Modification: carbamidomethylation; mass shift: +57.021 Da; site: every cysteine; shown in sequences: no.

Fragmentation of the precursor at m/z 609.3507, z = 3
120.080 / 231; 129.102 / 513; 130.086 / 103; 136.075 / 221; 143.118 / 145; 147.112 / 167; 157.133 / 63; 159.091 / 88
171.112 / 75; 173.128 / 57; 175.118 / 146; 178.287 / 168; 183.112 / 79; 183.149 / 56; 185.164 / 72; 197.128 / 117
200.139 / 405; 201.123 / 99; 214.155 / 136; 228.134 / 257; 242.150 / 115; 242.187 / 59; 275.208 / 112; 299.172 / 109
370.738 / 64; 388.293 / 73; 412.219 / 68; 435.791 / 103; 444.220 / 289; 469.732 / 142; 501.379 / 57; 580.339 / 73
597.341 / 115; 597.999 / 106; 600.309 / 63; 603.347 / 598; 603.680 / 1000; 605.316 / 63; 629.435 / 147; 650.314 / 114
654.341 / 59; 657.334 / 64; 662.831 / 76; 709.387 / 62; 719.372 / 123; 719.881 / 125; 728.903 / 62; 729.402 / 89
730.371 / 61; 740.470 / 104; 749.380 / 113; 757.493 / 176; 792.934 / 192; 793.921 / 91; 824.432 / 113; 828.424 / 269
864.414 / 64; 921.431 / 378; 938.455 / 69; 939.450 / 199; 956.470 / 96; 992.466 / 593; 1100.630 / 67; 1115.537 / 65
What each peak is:
  147.112 y1 +K
  275.208 y2 +K
  388.293 y3 +L
  501.379 y4 +L
  629.435 y5 +Q
  757.493 y6 +Q
  435.791 y7++ +I
  1100.630 y9 +DD
  728.903 y12++ +QVE
  242.150 b2 +QI
  956.470 b8
  719.881 b12++
  129.102 y1-H2O
  130.086 y1-NH3
  740.470 y6-NH3
  370.738 y6-NH3++
  580.339 b5-NH3
  709.387 b6-NH3
  412.219 b7-H2O++
  938.455 b8-H2O
  939.450 b8-NH3
  469.732 b8-H2O++
  214.155 a2
  603.347 prec-H2O+++
  603.680 prec-NH3+++
  729.402 y12++ isotope
Rank 1: QIKQVEDDIQQLLKK [confident]
Modified residues: none
Calculated monoisotopic mass: 1825.0309 Da
Matched intensity: 45%
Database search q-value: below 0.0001
Organism: Mus musculus
Stretches of unproven order: Q1-I2, Q4-E6

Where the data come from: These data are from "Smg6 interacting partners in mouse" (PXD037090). organism=Mus musculus. Recorded for this sample: material: chromatoid body from testis; genotype: control (Smg6 floxed, Ngn3-Cre negative); extract: DDX4 immunoprecipitation (chromatoid body isolation). Protease for the digest: trypsin. Fragmentation was carried out by HCD, with LTQ Orbitrap Elite as the instrument.